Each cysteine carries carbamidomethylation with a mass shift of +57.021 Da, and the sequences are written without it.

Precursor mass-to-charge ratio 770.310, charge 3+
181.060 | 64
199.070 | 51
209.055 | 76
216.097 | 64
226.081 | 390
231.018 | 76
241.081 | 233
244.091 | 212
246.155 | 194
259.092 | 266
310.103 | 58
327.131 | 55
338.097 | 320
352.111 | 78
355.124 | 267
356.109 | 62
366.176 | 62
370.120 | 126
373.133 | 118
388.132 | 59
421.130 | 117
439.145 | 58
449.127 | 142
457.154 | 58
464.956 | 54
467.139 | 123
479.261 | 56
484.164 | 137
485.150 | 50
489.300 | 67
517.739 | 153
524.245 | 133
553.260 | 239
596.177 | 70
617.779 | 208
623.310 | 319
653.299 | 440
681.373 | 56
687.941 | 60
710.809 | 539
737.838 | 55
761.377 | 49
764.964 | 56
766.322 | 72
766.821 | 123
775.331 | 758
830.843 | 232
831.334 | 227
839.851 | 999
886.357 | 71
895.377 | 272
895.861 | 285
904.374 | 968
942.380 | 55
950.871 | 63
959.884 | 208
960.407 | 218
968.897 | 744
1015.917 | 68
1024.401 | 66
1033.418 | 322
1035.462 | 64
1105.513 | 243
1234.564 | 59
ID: ENEEEEEDAEAGSEKEEEAR (almost certain, 99%)
Molecular formula: C89H137N25O47
Calculated mass: 2307.9099 Da
Backbone bonds with an ion: 12 of 19
Protein: Pescadillo homolog (PES1, O00541)
Residues: 476-495
Stretches of unproven order: E1-N2, G12-E14, K15-E18, A19-R20
Interpreted peaks: {"a2": 216.097, "b2-18": 226.081, "internal EE-18": 241.081, "b2": 244.091, "y2": 246.155, "internal EE": 259.092, "b3-18": 355.124, "b3-17": 356.109, "internal EEE-18": 370.120, "b3": 373.133, "internal EEE": 388.132, "b4-18": 484.164, "b4-17": 485.150, "y9^2": 517.739, "y10^2": 553.260, "y11^2": 617.779, "y12^2": 653.299, "y13^2": 710.809, "y6": 761.377, "y14-18^2": 766.322, "y14-17^2": 766.821, "y14^2": 775.331, "y15-18^2": 830.843, "y15-17^2": 831.334, "y15^2": 839.851, "y16-18^2": 895.377, "y16-17^2": 895.861, "y16^2": 904.374, "y17-18^2": 959.884, "y17^2": 968.897, "y18-18^2": 1024.401, "y18^2": 1033.418, "y10": 1105.513, "y11": 1234.564}

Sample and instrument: The sample under study is from Homo sapiens. How were the ions fragmented? By HCD.